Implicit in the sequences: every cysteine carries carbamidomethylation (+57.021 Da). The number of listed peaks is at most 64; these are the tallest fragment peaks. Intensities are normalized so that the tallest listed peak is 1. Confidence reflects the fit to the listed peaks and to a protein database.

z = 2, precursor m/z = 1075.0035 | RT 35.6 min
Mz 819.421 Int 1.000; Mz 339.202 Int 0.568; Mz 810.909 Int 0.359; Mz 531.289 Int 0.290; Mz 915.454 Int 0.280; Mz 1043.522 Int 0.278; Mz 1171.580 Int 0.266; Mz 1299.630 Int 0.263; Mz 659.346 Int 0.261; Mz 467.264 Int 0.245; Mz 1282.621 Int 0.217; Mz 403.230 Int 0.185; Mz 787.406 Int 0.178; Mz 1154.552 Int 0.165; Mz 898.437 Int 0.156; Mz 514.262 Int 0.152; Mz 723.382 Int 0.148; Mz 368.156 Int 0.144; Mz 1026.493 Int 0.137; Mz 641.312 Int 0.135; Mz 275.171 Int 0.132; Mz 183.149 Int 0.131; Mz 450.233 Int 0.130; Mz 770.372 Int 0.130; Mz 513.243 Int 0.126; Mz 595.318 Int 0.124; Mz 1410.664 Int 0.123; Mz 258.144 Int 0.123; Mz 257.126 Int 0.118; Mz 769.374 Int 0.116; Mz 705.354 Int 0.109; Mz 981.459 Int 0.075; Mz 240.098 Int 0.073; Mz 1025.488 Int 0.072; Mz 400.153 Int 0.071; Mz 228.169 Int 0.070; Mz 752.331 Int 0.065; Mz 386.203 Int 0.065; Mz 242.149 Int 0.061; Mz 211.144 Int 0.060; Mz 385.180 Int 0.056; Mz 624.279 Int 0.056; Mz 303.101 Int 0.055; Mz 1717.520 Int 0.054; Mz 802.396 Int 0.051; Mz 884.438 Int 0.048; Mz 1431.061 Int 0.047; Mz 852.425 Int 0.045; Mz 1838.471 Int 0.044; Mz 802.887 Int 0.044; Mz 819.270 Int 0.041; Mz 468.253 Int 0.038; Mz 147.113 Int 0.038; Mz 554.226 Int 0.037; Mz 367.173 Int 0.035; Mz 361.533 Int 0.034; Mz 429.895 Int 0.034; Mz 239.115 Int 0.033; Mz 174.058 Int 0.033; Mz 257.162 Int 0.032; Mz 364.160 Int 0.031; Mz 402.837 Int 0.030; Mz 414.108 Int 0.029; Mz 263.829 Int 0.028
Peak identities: 257.126: y2-18, 385.180: y3-18, 513.243: y4-18
Candidate sequences:
  SLHQQQQQQQQQQQQQQ (0.60)
  DAQAEEEIKQEM[+15.9949]NTLQQK (0.05)
  other (0.35)
Observed mass: 2147.992 Da

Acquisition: The sample was obtained from Homo sapiens. The data were collected using HCD fragmentation.